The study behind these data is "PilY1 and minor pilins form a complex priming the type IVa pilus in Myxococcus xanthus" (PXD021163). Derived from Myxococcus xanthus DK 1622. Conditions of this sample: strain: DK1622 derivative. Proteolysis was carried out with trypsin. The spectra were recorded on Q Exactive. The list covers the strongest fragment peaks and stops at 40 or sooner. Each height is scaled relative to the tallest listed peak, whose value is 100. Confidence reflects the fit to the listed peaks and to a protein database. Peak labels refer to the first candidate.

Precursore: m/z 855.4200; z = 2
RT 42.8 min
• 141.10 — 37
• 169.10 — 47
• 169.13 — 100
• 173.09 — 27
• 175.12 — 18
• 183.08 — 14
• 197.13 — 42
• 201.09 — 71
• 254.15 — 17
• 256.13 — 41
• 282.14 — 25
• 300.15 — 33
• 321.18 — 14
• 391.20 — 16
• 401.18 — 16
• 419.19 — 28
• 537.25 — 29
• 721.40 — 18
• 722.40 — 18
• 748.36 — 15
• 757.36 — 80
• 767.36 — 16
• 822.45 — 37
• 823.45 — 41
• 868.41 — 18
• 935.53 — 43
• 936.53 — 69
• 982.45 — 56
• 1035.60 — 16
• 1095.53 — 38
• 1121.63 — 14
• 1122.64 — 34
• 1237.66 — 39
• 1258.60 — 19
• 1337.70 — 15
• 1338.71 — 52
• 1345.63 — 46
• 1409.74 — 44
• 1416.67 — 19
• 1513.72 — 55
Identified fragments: 169.13 a2, 197.13 b2, 256.13 PAS internal, 321.18 y3, 391.20 YIN internal, 419.19 PASY internal, 537.25 y5, 748.36 y14-H2O 2+, 757.36 y14 2+, 767.36 y7, 868.41 y8, 982.45 y9, 1095.53 y10, 1258.60 y11, 1345.63 y12, 1416.67 y13, 1513.72 y14
Top hit: PVPASYINTMVSESSK
Reliability: 99%
Other possibilities: n/a
PTMs: none
Formula: C74H120N18O26S
Explained intensity: 46%
Order not shown by the fragments: P1-V2, M10-V11, S12-E13, S14-K16